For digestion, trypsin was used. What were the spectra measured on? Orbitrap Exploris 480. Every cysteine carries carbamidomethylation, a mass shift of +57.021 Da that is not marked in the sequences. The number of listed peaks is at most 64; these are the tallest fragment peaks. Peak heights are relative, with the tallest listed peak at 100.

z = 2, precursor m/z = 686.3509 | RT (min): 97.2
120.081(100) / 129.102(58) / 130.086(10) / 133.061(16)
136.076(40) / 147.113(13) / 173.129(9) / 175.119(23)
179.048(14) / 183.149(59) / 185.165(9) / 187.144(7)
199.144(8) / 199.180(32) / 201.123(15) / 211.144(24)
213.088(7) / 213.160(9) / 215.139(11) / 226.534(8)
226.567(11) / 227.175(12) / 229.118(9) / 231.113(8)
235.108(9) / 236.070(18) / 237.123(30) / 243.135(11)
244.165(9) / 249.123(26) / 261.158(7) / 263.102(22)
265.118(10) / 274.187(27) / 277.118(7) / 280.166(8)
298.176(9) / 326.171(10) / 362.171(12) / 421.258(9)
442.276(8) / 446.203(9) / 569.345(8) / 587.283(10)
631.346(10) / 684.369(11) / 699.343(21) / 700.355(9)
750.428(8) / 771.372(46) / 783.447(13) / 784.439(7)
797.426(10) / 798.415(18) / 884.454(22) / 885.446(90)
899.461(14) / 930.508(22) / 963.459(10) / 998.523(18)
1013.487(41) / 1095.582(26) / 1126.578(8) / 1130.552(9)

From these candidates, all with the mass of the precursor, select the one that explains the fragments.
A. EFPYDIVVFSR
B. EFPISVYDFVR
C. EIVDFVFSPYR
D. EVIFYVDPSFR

Option B. Matching the b and y ions to the spectrum gives 4 for A, 9 for B, 2 for C and 2 for D.

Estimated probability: 99%
Identified fragments: 120.081 is immonium F; 136.076 is immonium Y; 175.119 is y1+; 249.123 is a2+; 274.187 is y2+; 277.118 is b2+; 280.166 is PIS-H2O internal; 298.176 is PIS internal; 362.171 is DFV internal; 421.258 is y3+; 699.343 is y5+; 798.415 is y6+; 885.446 is y7+; 998.523 is y8+; 1095.582 is y9+
Probable co-eluting peptide: NLREEEIEIFVDFFKK [z=3] - 147.113 is y1+; 569.345 is y4+; 684.369 is y5+; 930.508 is y7+; 1013.487 is b8+; 1126.578 is b9+